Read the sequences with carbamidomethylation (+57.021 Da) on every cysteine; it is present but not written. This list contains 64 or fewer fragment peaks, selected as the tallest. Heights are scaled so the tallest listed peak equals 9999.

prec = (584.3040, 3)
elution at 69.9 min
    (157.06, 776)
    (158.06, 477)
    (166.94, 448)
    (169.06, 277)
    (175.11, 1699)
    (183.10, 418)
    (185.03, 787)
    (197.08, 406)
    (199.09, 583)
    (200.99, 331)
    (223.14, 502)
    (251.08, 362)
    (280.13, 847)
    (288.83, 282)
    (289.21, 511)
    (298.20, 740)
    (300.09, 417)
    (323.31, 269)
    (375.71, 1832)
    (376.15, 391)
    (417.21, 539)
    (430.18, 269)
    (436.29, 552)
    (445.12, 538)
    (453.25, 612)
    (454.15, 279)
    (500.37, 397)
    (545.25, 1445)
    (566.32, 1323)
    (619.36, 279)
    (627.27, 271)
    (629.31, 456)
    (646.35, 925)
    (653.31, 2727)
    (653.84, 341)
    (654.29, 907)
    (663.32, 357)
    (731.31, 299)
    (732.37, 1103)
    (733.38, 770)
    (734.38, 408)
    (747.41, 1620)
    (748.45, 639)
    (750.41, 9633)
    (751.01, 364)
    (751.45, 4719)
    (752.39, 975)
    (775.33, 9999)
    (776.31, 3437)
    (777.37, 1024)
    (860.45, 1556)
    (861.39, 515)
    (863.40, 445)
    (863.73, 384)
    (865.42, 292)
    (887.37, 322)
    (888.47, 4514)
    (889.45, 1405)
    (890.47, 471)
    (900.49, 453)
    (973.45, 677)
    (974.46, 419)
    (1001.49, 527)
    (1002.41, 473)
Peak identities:
- 175.11: y1
- 453.25: y3
- 566.32: y4
- 653.31: y5
- 750.41: y6
- 375.71: y6 2+
- 863.40: y7
- 430.18: b3
- 545.25: b4
- 646.35: b5
- 775.33: b6
- 888.47: b7
- 1001.49: b8
- 157.06: y1-H2O
- 732.37: y6-H2O
- 300.09: b2-NH3
- 629.31: b5-NH3
- 747.41: a6
- 860.45: a7
- 776.31: b6 isotope
- 889.45: b7 isotope
Putative peptide: CRIDTEILPSLFMR (0.99)
Modifications: only the fixed ones
Formula: C76H127N21O22S2
Monoisotopic mass: 1749.8906 Da
Precursor mass error: -0.2 ppm
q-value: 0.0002
Protein: Mediator of RNA polymerase II transcription subunit 16 (MED16, Q9Y2X0)
Protein positions: 253-266
Taxon: Homo sapiens
Precursor neutral mass: 1749.890 Da
Order taken from the database: C1-I3, F12-M13

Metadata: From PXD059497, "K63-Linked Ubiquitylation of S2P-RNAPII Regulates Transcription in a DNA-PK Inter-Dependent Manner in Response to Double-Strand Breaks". Source organism: Homo sapiens. Proteolysis was carried out with trypsin. Recorded with HCD fragmentation (instrument: Orbitrap Fusion Lumos). The fragment scans are low resolution (about ±0.5 m/z).